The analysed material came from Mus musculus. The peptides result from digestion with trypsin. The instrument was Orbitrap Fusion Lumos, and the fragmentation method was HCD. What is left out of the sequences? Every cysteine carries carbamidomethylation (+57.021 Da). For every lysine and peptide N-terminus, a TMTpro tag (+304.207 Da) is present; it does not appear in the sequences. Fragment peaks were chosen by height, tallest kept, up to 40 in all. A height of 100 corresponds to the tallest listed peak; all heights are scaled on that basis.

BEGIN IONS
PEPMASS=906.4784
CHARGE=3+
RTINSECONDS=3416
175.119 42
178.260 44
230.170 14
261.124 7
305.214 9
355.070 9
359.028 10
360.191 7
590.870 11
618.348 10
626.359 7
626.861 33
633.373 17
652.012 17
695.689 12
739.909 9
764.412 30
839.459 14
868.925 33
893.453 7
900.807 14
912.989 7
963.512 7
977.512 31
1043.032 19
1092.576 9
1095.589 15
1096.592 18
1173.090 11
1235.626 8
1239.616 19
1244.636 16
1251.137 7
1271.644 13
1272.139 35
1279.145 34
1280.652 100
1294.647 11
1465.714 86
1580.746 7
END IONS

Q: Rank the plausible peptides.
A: EKDRDPEAQFEMPYVVR
Confidence: very high
Close rivals: -

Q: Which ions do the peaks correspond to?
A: 1465.714 [y12], 175.119 [y1], 626.861 [b5++], 868.925 [y14++], 977.512 [b11++], 764.412 [y6], 1239.616 [y10], 1043.032 [b12++], 633.373 [y5], 900.807 [precursor-NH3+++], 839.459 [b9++], 1173.090 [b14++], 618.348 [b5-NH3++], 305.214 [whole tag], 739.909 [b7++], 893.453 [y7], 360.191 [internal PYV], 261.124 [internal PY], 1580.746 [y13], 912.989 [b10++]

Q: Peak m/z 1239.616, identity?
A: m/z: 1239.616 | Ion: y10 | Description: the last 10 residues (AQFEMPYVVR), charge 1+

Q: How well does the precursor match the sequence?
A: The theoretical m/z is 906.4786, which gives an error of -0.2 ppm.

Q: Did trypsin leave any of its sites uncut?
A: Yes, 2; the enzyme did not cut after K2 and R4.